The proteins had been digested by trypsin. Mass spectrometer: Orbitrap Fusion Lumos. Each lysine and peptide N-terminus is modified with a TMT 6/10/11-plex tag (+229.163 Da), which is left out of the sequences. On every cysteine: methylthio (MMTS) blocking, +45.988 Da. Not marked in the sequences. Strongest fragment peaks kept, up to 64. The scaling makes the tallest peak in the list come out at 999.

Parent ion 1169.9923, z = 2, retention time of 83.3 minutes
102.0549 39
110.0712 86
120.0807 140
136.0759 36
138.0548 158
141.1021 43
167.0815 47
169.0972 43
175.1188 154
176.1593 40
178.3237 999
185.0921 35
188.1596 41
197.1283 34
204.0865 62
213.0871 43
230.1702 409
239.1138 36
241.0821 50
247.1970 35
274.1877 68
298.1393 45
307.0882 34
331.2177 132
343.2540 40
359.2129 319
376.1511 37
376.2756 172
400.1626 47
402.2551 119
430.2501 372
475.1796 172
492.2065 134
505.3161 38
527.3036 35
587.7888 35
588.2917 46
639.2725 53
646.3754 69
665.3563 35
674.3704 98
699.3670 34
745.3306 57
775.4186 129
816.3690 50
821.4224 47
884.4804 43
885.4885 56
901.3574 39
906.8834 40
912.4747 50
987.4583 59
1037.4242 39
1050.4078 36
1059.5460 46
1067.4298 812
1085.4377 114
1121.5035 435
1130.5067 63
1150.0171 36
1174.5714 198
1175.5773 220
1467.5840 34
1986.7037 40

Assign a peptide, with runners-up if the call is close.
EAPFTHFDPS(ph)CLFPACR 99%

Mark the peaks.
175.1188 (y1 +R); 492.2065 (y4 +PAC); 639.2725 (y5 +F); 901.3574 (y7 +CL); 359.2129 (b1 +E); 430.2501 (b2 +A); 527.3036 (b3 +P); 674.3704 (b4 +F); 775.4186 (b5 +T); 912.4747 (b6 +H); 1059.5460 (b7 +F); 1174.5714 (b8 +D); 587.7888 (b8^2+); 307.0882 (y2-NH3); 475.1796 (y4-NH3); 1067.4298 (y9-H3PO4); 745.3306 (b11-H3PO4^2+); 331.2177 (a1); 402.2551 (a2); 646.3754 (a4); 884.4804 (a6); 141.1021 (int. AP-CO); 169.0972 (int. AP); 185.0921 (int. DP-CO); 213.0871 (int. DP); 239.1138 (int. TH); 400.1626 (int. HFD); 102.0549 (immonium E); 110.0712 (immonium H); 120.0807 (immonium F); 230.1702 (cleaved tag); 588.2917 (b8^2+ isotope); 1175.5773 (b8 isotope)

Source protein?
Carbonic anhydrase 3 (Ca3, P16015), residues 172 to 188.